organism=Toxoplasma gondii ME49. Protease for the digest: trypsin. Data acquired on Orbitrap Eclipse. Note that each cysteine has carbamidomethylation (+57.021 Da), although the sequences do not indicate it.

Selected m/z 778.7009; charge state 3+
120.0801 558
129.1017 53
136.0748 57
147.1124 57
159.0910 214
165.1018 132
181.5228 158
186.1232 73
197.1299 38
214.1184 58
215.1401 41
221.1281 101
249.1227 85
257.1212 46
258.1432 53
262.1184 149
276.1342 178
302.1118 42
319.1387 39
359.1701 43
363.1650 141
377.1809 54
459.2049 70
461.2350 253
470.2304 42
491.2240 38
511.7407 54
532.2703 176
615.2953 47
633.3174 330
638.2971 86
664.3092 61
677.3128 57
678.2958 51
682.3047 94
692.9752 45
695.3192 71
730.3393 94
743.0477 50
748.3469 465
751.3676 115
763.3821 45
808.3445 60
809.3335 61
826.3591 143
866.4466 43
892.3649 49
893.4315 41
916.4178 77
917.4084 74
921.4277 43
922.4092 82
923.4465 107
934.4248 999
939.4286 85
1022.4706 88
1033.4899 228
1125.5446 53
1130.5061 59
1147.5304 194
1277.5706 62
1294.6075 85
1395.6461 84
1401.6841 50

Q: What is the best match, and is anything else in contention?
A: FQTNFGMITFNVWDTAGQEK
Certainty: 0.99
Close rivals: -

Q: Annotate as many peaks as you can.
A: 147.11 is y1+, 461.24 is y4+, 532.27 is y5+, 633.32 is y6+, 748.35 is y7+, 934.42 is y8+, 1033.49 is y9+, 1147.53 is y10+, 1294.61 is y11+, 1395.65 is y12+, 276.13 is b2+, 377.18 is b3+, 491.22 is b4+, 638.30 is b5+, 695.32 is b6+, 826.36 is b7+, 939.43 is b8+, 129.10 is y1-H2O+, 258.14 is y2-H2O+, 730.34 is y7-H2O+, 916.42 is y8-H2O+, 917.41 is y8-NH3+, 459.20 is y8-NH3++, 1130.51 is y10-NH3+, 1277.57 is y11-NH3+, 359.17 is b3-H2O+, 677.31 is b6-H2O+, 678.30 is b6-NH3+, 808.34 is b7-H2O+, 809.33 is b7-NH3+, 921.43 is b8-H2O+, 922.41 is b8-NH3+, 1022.47 is b9-H2O+, 186.12 is NV-CO internal, 197.13 is IT-H2O internal, 214.12 is NV internal, 215.14 is IT internal, 221.13 is TF-CO internal, 249.12 is TF internal, 262.12 is NF internal, 302.11 is WD internal, 319.14 is NFG internal, 363.17 is TNF internal, 120.08 is imm F, 159.09 is imm W

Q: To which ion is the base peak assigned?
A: The peak at m/z 934.4248 belongs to y8+, i.e. the last 8 residues (WDTAGQEK), charge 1+.

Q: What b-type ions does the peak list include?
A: b2, b3, b4, b5, b6, b7 and b8.

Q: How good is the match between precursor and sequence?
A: Against the calculated m/z of 778.7002, the error is +0.9 ppm.

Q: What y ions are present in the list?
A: y1, y4, y5, y6, y7, y8, y9, y10, y11 and y12.